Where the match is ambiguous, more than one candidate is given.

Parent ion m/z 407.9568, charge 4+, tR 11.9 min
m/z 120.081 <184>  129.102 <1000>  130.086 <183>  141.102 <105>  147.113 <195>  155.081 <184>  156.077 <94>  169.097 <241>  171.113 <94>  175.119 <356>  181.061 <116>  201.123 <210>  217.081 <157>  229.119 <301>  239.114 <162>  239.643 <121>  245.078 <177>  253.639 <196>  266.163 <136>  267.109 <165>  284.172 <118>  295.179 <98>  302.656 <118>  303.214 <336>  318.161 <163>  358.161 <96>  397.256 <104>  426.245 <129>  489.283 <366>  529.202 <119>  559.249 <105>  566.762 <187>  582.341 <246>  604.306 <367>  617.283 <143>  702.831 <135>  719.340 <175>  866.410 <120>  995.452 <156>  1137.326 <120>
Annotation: y5 (604.306), y4 (489.283), y1 (175.119), y2 (303.214), y9^2 (566.762), F immonium (120.081), y6 (719.340), y8 (995.452), y10^2 (617.283), y7 (866.410), y5^2 (302.656)
Candidates:
1. KPAVTHEFDN(deam)GEKR 0.99
Precursor error: +1.6 ppm
Intensity explained: 32%
Cleavages seen: 9 of 13
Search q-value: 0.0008
Source protein: hydroxyacylglutathione hydrolase (LOC103512238, A0A3Q0J3M7)
Residues: 70-83
Organism: Diaphorina citri
Precursor neutral mass: 1627.798 Da
Order not shown by the fragments: K1-V4, G11-E12

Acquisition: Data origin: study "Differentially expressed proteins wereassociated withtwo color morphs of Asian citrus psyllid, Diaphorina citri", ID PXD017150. Species sampled: Diaphorina citri. Protease: trypsin. Tandem mass spectra were obtained on Q Exactive.